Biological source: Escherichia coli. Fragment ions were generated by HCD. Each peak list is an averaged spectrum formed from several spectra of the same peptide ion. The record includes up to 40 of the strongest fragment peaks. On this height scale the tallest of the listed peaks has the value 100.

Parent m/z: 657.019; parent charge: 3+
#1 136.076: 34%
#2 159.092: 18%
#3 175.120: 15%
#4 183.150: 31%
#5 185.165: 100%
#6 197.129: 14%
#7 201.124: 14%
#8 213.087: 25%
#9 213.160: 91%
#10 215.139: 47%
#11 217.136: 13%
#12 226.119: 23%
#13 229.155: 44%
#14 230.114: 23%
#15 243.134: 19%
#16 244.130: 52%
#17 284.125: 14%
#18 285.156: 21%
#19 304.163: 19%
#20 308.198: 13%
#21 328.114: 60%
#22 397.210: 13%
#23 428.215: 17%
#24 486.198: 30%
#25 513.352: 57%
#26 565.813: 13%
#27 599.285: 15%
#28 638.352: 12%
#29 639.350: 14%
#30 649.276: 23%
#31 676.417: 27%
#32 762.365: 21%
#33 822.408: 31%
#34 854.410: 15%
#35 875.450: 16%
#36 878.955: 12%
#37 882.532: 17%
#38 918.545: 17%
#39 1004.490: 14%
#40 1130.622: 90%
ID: LVLPDDWPDELYPLRK, probable
PTMs: none; Calculated monoisotopic mass: 1968.0357 Da; Explained intensity: 56%; Bonds covered: 6 of 15; Protein: Formate hydrogenlyase subunit 5 (hycE, P16431); Taxon: Escherichia coli; Order taken from the database: L1-V2, P4-W7, P8-D9, E10-L11, P13-K16
Matched peaks: 185.165 (a2+) | 213.160 (b2+) | 1130.622 (y9+) | 328.114 (internal PDD) | 513.352 (y4+) | 215.139 (internal EL-CO) | 136.076 (imm. Y) | 822.408 (y13++) | 676.417 (y5+) | 213.087 (internal PD) | 243.134 (internal EL) | 159.092 (imm. W) | 918.545 (y7+) | 565.813 (y9++) | 878.955 (y14++)